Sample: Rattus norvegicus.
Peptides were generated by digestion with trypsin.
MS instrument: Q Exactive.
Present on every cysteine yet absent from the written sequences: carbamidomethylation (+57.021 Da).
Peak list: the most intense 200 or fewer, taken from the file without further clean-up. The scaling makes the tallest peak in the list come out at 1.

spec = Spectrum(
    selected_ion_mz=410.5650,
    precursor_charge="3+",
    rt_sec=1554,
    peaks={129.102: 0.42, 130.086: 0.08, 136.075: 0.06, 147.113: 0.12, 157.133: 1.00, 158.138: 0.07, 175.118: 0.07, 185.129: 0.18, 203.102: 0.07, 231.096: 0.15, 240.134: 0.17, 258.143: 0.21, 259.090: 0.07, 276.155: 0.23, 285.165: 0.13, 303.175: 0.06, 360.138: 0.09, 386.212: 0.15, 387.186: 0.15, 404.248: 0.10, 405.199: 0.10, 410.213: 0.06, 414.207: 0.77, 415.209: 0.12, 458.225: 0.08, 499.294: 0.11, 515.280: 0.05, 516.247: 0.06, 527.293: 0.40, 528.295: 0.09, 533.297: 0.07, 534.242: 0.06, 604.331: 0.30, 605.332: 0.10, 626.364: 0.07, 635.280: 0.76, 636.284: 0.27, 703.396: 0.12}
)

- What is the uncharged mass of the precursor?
  1228.673 Da; that is (m/z − 1.00728) times 3.

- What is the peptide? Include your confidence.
  RQEIVAEKEK (0.99)

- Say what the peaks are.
  * 147.113 = y1
* 276.155 = y2
* 404.248 = y3
* 533.297 = y4
* 604.331 = y5
* 703.396 = y6
* 285.165 = b2
* 414.207 = b3
* 527.293 = b4
* 626.364 = b5
* 129.102 = y1-H2O
* 130.086 = y1-NH3
* 258.143 = y2-H2O
* 515.280 = y4-H2O
* 386.212 = a3
* 499.294 = a4
* 387.186 = int EKE
* 458.225 = int AEKE
* 415.209 = b3+i
* 528.295 = b4+i
* 605.332 = y5+i

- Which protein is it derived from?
  Coronin (Coro1c, A6J220), residues 205 to 214.

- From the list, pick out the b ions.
  b2, b3, b4 and b5.

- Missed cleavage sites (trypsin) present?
  Yes, 2: after R1 and K8.